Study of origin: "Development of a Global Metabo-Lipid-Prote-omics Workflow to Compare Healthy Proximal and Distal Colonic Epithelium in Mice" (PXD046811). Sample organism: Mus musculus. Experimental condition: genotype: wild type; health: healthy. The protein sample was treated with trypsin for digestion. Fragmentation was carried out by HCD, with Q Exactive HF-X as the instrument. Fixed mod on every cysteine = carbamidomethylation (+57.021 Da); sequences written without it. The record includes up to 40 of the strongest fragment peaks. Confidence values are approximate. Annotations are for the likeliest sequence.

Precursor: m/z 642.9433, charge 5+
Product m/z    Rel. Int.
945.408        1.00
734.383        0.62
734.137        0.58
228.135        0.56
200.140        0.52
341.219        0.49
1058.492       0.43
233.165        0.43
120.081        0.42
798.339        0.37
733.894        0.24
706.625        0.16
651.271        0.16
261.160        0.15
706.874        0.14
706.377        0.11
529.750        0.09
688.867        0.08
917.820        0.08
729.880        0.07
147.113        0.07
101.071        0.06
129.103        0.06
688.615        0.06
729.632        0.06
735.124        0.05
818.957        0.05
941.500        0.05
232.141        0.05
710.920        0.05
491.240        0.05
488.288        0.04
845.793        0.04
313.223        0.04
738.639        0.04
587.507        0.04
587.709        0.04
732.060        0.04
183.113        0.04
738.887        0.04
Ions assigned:
y1: 147.113
y12²⁺: 710.920
y14²⁺: 818.957
y18³⁺: 732.060
y21³⁺: 845.793
y23³⁺: 917.820
y24³⁺: 941.500
b2: 261.160
y1-H2O: 129.103
a2: 233.165
immonium Q: 101.071
immonium F: 120.081
Interpretation: FLQASEDLLKEHYTDLKDRPFFTGLVK (good, 90%)
Mods: none; Elemental formula: C149H228N36O43; Backbone bonds with an ion: 8 of 26; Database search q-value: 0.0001; Precursor neutral mass: 3209.680 Da; Residues whose order the peaks leave open: F1-L2, S5-E6, D7-L9, K10-Y13, T14-D15, L16-V26
Apparently also in the isolation window: NLIFFCQMGR (2+), giving b2 228.135, y2 232.141, b3 341.219, b4 488.288, y4 491.240, y5 651.271, y6 798.339, y7 945.408, y8 1058.492